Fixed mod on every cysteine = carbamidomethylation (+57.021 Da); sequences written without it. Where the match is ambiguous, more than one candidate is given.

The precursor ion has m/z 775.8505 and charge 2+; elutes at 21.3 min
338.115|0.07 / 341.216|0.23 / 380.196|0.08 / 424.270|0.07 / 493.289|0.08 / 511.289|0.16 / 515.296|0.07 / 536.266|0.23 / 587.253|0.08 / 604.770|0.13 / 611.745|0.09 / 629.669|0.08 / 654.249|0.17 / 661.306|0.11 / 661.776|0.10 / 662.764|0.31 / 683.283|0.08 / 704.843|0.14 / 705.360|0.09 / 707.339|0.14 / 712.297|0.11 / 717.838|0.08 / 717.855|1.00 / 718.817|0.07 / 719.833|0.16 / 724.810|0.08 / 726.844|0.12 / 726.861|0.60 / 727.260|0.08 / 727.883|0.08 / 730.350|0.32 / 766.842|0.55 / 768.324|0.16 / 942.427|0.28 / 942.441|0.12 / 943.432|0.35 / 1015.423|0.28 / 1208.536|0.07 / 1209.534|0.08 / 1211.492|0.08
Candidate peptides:
1. ILNTS(+79.97)PDGHPYEK - 0.75
2. ILNT(+79.97)SPDGHPYEK - 0.15
The fragments leave the site open.
Protein match: Zinc finger protein 239 (ZNF239, Q16600)
Position in protein: 187-199
Neutral mass: 1549.686 Da
Fragment annotation for the leading candidate: 536.266 [y4]; 730.350 [y6]; 942.427 [y8]; 662.764 [y11 2+]; 341.216 [b3]; 1015.423 [b9]; 654.249 [y11-NH3 2+]; 511.289 [b5-H3PO4]; 726.861 [p-H3PO4 2+]; 766.842 [p-H2O 2+]

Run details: The sample was sourced from Homo sapiens. Experimental condition: strain: HEK293T; material: cell lysate; extract: TiO2 phosphopeptide enrichment. Cleaved with trypsin.